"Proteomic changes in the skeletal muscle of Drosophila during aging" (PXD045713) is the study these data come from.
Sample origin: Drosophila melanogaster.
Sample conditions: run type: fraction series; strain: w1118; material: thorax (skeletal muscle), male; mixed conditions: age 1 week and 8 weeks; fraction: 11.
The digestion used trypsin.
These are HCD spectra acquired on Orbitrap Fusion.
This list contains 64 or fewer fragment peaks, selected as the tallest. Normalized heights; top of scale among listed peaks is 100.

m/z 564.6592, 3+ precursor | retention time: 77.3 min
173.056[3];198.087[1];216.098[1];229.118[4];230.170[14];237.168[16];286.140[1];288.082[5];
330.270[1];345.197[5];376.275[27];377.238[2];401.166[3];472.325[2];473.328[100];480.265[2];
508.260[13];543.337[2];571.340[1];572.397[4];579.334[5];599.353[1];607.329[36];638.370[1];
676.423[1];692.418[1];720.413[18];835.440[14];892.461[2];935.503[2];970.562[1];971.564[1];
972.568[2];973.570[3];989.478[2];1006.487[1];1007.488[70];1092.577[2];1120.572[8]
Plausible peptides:
  [TMT6plex]-DYVIDGDLVPK[TMT6plex] 85%
  [TMT6plex]-DYVIDGDIVPK[TMT6plex] 15%
I/L variants: identical fragment masses.
Modifications: a TMT 6/10/11-plex tag on the N-terminus and a TMT 6/10/11-plex tag on K11 | Elemental formula: C72[13C]8H128N14[15N]2O23 | Calculated monoisotopic mass: 1690.9547 Da | Mass error: +0.6 ppm | Bonds covered: 10 of 10 | Order taken from the database: none
Marked peaks for the leading candidate:
y2 473.328
b7 1007.488
b3 607.329
y1 376.275
b4 720.413
y2++ 237.168
tag ion 230.170
b5 835.440
b2 508.260
b8 1120.572
internal DGD 288.082
b1 345.197
a3 579.334
y3 572.397
internal ID 229.118
internal IDGD 401.166
internal DG 173.056
b7-H2O 989.478
a2 480.265
b6 892.461
a8 1092.577
a4 692.418
internal IDG 286.140